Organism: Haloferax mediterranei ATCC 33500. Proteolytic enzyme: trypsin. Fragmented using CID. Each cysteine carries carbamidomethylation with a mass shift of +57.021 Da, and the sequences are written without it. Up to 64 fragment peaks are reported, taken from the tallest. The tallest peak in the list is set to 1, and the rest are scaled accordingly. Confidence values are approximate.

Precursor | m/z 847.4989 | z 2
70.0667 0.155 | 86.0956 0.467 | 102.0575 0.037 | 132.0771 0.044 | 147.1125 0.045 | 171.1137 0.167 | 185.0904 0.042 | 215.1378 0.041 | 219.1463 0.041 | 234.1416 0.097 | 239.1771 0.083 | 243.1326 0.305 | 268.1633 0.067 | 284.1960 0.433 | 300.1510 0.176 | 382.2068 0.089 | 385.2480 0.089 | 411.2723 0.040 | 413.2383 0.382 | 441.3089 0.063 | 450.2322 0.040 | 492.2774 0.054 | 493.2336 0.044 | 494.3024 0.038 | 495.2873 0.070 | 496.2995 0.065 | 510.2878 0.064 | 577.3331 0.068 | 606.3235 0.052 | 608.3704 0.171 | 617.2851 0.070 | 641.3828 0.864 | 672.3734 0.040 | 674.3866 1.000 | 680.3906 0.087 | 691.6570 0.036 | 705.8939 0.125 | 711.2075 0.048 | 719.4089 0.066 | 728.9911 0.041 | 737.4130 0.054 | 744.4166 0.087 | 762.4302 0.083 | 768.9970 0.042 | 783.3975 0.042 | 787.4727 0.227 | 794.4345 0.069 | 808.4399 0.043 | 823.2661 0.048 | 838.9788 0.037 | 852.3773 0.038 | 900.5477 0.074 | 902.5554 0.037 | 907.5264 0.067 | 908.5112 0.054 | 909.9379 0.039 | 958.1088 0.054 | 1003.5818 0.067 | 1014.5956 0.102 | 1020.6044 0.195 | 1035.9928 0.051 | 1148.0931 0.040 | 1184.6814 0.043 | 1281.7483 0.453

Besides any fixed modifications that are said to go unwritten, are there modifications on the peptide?
The answer is no.

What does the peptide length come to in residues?
It has 16 residues.

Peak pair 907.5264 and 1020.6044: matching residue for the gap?
gap=113.0780; residue=leucine or isoleucine (L/I); residue mass=113.0841

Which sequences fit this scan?
GILEPGLNIIPPFVSK
How sure: confident, 99%

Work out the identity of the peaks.
y1: 147.11
y2: 234.14
y5: 577.33
y6: 674.39
y7: 787.47
y8: 900.55
y9: 1014.60
y11: 1184.68
y12: 1281.75
y12^2+: 641.38
y13^2+: 705.89
y14^2+: 762.43
b2: 171.11
b3: 284.20
b4: 413.24
b5: 510.29
b7: 680.39
b8: 794.43
b9: 907.53
b10: 1020.60
b5-H2O: 492.28
b10-NH3: 1003.58
parent-NH3^2+: 838.98
internal-LE-CO: 215.14
internal-LE: 243.13
internal-PGL: 268.16
internal-PGLN: 382.21
internal-PGLNI: 495.29
internal-PGLNII: 608.37
Imm-P: 70.07
Imm-L/I: 86.10

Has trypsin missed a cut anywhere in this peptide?
No site was missed.

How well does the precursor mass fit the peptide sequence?
The theoretical m/z is 847.4980, which gives an error of +1.1 ppm.

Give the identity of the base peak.
m/z 674.3866 = y6; the last 6 residues (PPFVSK), charge 1+.